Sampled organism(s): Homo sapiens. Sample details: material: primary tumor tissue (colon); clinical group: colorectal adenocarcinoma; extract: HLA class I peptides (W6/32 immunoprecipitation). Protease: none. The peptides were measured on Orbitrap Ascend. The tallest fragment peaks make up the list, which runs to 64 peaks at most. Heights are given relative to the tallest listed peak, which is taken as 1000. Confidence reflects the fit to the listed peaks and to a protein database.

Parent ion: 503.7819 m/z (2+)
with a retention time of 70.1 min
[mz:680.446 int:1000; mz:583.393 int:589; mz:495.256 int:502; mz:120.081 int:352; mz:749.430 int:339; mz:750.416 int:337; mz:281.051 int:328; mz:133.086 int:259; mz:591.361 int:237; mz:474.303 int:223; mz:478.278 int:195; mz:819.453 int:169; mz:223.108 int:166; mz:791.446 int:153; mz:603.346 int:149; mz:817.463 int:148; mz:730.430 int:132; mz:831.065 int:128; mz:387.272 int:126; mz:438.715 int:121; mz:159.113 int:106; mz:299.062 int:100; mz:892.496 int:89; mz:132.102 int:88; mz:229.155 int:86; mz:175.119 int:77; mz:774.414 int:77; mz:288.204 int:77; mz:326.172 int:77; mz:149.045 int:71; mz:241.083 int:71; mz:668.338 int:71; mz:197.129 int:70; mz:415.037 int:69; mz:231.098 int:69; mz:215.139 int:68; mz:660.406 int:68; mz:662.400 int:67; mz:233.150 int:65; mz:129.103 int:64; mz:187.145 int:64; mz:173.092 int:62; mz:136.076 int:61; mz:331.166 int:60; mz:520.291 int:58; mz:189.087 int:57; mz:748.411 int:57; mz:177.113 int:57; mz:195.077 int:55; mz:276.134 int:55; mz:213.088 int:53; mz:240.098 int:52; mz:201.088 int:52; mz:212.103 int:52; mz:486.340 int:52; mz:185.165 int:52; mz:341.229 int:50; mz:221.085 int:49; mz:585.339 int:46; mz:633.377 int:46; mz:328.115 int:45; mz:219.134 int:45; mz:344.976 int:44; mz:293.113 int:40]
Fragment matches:
ion	m/z
F immonium	120.081
y1	132.102
y2-H2O	215.139
y2	233.150
y6	749.430
b6	774.414
Suggested sequence: KELFQQTL
Conf.: medium, 80%
Probably mixed in: QEFESVRL [z=2] - y2 288.204, y3 387.272, y4 474.303, y5 603.346, y6 750.416